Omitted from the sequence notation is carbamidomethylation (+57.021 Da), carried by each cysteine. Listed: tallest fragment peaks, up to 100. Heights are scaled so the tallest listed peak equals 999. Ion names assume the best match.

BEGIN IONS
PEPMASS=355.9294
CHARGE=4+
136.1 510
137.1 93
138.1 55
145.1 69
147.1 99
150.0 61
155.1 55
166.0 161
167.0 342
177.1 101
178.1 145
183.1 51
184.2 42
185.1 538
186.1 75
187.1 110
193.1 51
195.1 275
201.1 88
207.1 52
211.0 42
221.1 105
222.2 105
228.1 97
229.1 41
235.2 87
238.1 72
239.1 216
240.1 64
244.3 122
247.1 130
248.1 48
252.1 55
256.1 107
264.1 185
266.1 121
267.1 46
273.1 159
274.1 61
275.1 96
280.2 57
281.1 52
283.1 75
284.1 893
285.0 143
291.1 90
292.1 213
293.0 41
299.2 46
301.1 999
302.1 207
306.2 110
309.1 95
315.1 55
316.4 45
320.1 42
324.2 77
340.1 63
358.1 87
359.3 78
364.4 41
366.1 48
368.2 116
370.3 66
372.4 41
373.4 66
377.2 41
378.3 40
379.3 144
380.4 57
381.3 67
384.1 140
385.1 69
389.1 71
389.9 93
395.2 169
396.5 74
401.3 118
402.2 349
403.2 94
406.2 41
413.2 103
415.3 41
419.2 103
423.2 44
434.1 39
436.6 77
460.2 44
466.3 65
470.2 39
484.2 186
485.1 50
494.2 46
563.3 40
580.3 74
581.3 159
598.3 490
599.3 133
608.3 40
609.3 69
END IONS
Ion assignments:
- 185.1: y1
- 284.1: y2
- 413.2: y3
- 484.2: y4
- 598.3: y5
- 368.2: y6(2+)
- 301.1: b2
- 402.2: b3
- 167.0: y1-18
- 266.1: y2-18
- 395.2: y3-18
- 581.3: y5-17
- 384.1: b3-18
- 136.1: Y immonium
- 403.2: b3 13C
- 485.1: y4 13C
- 599.3: y5 13C
Rank 1: YHTINGHNAEVR[+10.0083]
Reliability: 99%
PTMs: a heavy SILAC label on R12 | Calculated monoisotopic mass: 1419.6883 Da | Matched intensity: 44% | Bond coverage: 8 of 11 | Protein's organism: Homo sapiens | Precursor neutral mass: 1419.688 Da

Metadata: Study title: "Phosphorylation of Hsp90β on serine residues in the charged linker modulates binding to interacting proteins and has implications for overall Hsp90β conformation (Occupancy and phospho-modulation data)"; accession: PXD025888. The sample is from Homo sapiens. Human Hsp90β phosphorylation at two linker serines was measured in cultured cell lines by targeted mass spectrometry, and compared across stresses, drugs and cellular compartments. Wild type and a non-phosphorylatable double alanine mutant were also compared for interacting proteins. These spectra were measured on Orbitrap Fusion. Low-resolution MS/MS; allow 0.5 m/z on fragment masses.